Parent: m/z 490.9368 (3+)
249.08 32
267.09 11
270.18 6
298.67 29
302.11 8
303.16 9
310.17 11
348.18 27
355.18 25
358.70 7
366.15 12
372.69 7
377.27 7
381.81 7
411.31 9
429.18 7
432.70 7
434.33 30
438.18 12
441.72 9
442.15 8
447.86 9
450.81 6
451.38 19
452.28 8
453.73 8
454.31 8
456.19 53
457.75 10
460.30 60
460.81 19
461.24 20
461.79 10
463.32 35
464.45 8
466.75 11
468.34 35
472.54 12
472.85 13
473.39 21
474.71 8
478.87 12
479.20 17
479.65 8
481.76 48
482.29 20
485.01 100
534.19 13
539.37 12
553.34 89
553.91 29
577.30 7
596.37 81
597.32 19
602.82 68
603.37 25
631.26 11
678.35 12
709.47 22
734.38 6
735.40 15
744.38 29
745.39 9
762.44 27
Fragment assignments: 411.31 -> y3; 468.34 -> y4; 539.37 -> y5; 270.18 -> y5(2+); 596.37 -> y6; 298.67 -> y6(2+); 709.47 -> y7; 355.18 -> y7(2+); 460.30 -> y9(2+); 553.34 -> y10(2+); 602.82 -> y11(2+); 267.09 -> b2; 366.15 -> b3; 762.44 -> b6; 381.81 -> b6(2+); 466.75 -> b8(2+); 249.08 -> b2-18; 348.18 -> b3-18; 534.19 -> b4-18; 631.26 -> b5-18; 372.69 -> b6-18(2+); 485.01 -> parent-18(3+); 597.32 -> y6 13C
First choice: EHVWPLIGAGHVR
Conf.: very high
Precursor mass error: -0.4 ppm
Explained intensity: 54%
Observed mass: 1469.789 Da

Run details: The specimen is from Streptomyces formicae. Peptides were generated by digestion with trypsin. Acquisition details: instrument Orbitrap Eclipse, fragmentation CID. Low-resolution MS/MS; allow 0.5 m/z on fragment masses.